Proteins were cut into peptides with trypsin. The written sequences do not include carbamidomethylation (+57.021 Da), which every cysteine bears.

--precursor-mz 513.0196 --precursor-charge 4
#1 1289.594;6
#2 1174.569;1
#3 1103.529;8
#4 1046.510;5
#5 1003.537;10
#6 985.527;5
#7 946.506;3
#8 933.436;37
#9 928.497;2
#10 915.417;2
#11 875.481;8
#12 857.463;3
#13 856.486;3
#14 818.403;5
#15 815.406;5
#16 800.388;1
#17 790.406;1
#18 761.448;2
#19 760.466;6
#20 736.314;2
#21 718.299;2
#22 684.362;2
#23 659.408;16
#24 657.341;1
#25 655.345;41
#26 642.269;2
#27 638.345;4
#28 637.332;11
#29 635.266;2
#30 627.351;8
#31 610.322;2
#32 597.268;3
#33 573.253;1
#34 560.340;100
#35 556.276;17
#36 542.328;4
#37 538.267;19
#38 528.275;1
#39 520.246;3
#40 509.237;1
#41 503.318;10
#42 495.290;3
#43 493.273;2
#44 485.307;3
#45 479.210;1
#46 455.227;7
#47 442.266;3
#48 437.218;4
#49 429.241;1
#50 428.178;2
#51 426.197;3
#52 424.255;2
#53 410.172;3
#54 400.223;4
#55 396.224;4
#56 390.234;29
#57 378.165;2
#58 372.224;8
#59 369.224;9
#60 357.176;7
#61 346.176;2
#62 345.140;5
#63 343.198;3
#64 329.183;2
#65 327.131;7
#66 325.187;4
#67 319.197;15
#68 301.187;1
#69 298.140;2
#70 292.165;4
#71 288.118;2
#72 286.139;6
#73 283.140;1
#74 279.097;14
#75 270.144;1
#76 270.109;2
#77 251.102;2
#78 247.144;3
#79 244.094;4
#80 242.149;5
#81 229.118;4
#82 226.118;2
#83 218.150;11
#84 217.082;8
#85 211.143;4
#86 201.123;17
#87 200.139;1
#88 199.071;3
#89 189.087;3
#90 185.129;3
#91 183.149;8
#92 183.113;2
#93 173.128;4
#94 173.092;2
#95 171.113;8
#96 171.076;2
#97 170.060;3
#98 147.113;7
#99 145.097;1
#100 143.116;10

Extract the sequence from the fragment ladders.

Precursor (4+) at m/z 513.0196: neutral mass 2048.049 Da.

y-ion ladder, read starting at the C-terminus, from H2O plus a proton (19.018):
y1 147.113: +128.095 = K
y2 218.150: +71.037 = A
y3 319.197: +101.047 = T
y4 390.234: +71.037 = A
y5 503.318: +113.084 = L/I
y6 560.340: +57.022 = G
y7 659.408: +99.068 = V
y8 760.466: +101.058 = T
y9 875.481: +115.015 = D
y10 946.506: +71.025 = A
y11 1003.537: +57.031 = G
Last y -> MH+ (whole peptide): 1045.52 = a gap that this step does not resolve

From the N-terminus, the b series, with one proton (1.007) as its origin:
b2 292.165: +291.158 = possibly K + Y (order not shown)
b3 455.227: +163.062 = Y
b4 556.276: +101.049 = T
b5 655.345: +99.069 = V
b6 818.403: +163.058 = Y
b7 933.436: +115.033 = D
b8 1046.510: +113.074 = L/I
b9 1103.529: +57.019 = G
b10 1174.569: +71.040 = A
b11 1289.594: +115.025 = D

The steps fix {291.158}YTVYDLGADTVGLATAK, where a mass stands for residues that they leave open. Leu and Ile weigh the same, so both are written L.

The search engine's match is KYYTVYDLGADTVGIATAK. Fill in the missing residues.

291.158: KY, 291.158 by calculation
Its calculated mass is 2048.047 Da, and the precursor gives 2048.049.

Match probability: 99%
Assignments:
- 147.11: y1
- 218.15: y2
- 319.20: y3
- 390.23: y4
- 503.32: y5
- 560.34: y6
- 659.41: y7
- 760.47: y8
- 875.48: y9
- 946.51: y10
- 1003.54: y11
- 292.17: b2
- 455.23: b3
- 556.28: b4
- 655.35: b5
- 818.40: b6
- 933.44: b7
- 1046.51: b8
- 1103.53: b9
- 1174.57: b10
- 1289.59: b11
- 200.14: y2-H2O
- 201.12: y2-NH3
- 301.19: y3-H2O
- 372.22: y4-H2O
- 485.31: y5-H2O
- 542.33: y6-H2O
- 857.46: y9-H2O
- 429.24: y9-H2O^2
- 928.50: y10-H2O
- 985.53: y11-H2O
- 493.27: y11-H2O^2
- 437.22: b3-H2O
- 538.27: b4-H2O
- 637.33: b5-H2O
- 800.39: b6-H2O
- 915.42: b7-H2O
- 627.35: a5
- 790.41: a6
- 145.10: int(AT-CO)
- 171.11: int(LG)
- 173.09: int(AT)
- 185.13: int(IA)
- 189.09: int(DT-CO)
- 199.07: int(DT-H2O)
- 217.08: int(DT)
- 229.12: int(DL)
- 242.15: int(LGA)
- 244.09: int(GAD)
- 251.10: int(YD-CO)
- 270.11: int(ADT-H2O)
- 279.10: int(YD)
- 286.14: int(DLG)
- 288.12: int(ADT)
- 327.13: int(YY)
- 343.20: int(GIAT)
- 345.14: int(GADT)
- 357.18: int(DLGA)
- 378.17: int(VYD)
- 410.17: int(YYT-H2O)
- 428.18: int(YYT)
- 479.21: int(TVYD)